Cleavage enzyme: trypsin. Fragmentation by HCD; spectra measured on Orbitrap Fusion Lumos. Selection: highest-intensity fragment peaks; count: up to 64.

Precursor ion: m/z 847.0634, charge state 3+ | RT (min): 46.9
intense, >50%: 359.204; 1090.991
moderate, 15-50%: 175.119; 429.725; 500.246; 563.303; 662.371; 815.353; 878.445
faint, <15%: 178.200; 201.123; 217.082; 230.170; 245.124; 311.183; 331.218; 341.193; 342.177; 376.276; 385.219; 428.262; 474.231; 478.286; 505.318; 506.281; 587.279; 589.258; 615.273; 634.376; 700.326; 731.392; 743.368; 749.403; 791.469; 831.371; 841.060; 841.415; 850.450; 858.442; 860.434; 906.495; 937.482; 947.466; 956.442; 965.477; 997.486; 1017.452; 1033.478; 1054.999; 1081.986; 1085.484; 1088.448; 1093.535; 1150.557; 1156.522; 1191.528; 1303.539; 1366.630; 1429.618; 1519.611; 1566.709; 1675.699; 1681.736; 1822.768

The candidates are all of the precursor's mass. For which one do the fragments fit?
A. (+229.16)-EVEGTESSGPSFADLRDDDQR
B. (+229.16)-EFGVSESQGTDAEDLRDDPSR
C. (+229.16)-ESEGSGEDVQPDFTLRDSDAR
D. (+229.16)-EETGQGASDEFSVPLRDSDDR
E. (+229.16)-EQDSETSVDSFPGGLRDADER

(+229.16)-EFGVSESQGTDAEDLRDDPSR, labeled B. The counts of b and y ions that match are 2 for A, 22 for B, 2 for C, 3 for D and 2 for E.

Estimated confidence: firm, 99%
Fragment annotation: {"y(1)+ +R": 175.12, "y(3)+ +PS": 359.20, "y(4)+ +D": 474.23, "y(5)+ +D": 589.26, "y(7)+ +LR": 858.44, "y(7)++": 429.73, "y(10)++ +AED": 587.28, "y(15)++": 831.37, "y(19)++": 1017.45, "b(2)+ +(+229.16)-EF": 506.28, "b(3)+ +G": 563.30, "b(4)+ +V": 662.37, "b(5)+ +S": 749.40, "b(6)+ +E": 878.45, "b(7)+ +S": 965.48, "b(8)+ +Q": 1093.54, "b(9)+ +G": 1150.56, "b(11)+ +TD": 1366.63, "b(13)+ +AE": 1566.71, "b(14)+ +D": 1681.74, "b(17)++ +LRD": 1033.48, "b(18)++ +D": 1090.99, "y(2)-NH3+": 245.12, "y(3)-H2O+": 341.19, "y(3)-NH3+": 342.18, "y(7)-NH3+": 841.42, "y(8)-NH3+": 956.44, "y(9)-NH3+": 1085.48, "y(10)-NH3+": 1156.52, "y(13)-NH3+": 1429.62, "b(5)-H2O+": 731.39, "b(6)-H2O+": 860.43, "b(7)-H2O+": 947.47, "b(18)-H2O++": 1081.99, "a(1)+": 331.22, "a(2)+": 478.29, "a(4)+": 634.38, "a(6)+": 850.45, "a(7)+": 937.48, "precursor-H2O+++": 841.06, "SE internal": 217.08, "DLR internal": 385.22, "DLRD internal": 500.25, "tag ion": 230.17}